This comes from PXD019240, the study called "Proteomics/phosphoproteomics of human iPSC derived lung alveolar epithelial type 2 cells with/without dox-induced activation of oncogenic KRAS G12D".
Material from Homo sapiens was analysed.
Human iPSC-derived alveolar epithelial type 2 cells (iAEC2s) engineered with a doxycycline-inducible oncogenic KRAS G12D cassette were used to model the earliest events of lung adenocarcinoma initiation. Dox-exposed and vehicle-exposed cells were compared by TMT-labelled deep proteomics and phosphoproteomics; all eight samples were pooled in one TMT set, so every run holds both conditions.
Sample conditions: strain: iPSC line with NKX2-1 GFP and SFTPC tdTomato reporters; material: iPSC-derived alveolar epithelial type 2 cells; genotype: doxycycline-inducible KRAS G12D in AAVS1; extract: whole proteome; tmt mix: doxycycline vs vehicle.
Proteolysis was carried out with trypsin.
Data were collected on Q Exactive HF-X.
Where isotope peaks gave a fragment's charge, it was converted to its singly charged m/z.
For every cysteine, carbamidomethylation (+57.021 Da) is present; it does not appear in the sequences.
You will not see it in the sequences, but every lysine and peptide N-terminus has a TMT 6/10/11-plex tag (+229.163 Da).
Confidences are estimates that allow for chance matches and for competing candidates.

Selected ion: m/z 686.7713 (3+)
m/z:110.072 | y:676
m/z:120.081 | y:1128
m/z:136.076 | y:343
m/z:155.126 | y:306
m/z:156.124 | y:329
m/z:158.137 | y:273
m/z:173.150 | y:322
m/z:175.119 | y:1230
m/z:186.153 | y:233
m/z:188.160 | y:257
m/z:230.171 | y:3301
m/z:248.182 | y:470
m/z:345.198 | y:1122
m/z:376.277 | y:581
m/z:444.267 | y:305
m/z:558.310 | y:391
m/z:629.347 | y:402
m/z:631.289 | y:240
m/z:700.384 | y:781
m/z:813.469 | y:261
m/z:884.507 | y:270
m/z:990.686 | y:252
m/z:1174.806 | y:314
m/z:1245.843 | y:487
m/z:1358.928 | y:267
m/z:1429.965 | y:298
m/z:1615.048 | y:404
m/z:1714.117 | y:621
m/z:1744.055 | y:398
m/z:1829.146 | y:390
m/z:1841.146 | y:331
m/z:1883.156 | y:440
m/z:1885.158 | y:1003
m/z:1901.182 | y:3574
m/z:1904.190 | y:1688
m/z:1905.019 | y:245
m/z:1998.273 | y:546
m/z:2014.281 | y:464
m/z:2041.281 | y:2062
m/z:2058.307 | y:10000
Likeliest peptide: DVNAAIAAIKTKR
Estimated probability: 99%
Mods: only the fixed ones
Elemental formula: C83[13C]12H167N22[15N]3O24
Calculated mass: 2057.2929 Da
Precursor error: -0.4 ppm
Bond coverage: 9 of 12
Source protein: Tubulin alpha-4A chain (TUBA4A, P68366)
Protein positions: 327-339
Taxon: Homo sapiens
Precursor neutral mass: 2057.292 Da
Assigned peaks: y1 = 175.119; y4 = 990.686; y6 = 1174.806; y7 = 1245.843; y8 = 1358.928; y9 = 1429.965; y11 = 1615.048; y12 = 1714.117; b1 = 345.198; b2 = 444.267; b3 = 558.310; b4 = 629.347; b5 = 700.384; b6 = 813.469; b7 = 884.507; prec = 2058.307; cleaved tag = 230.171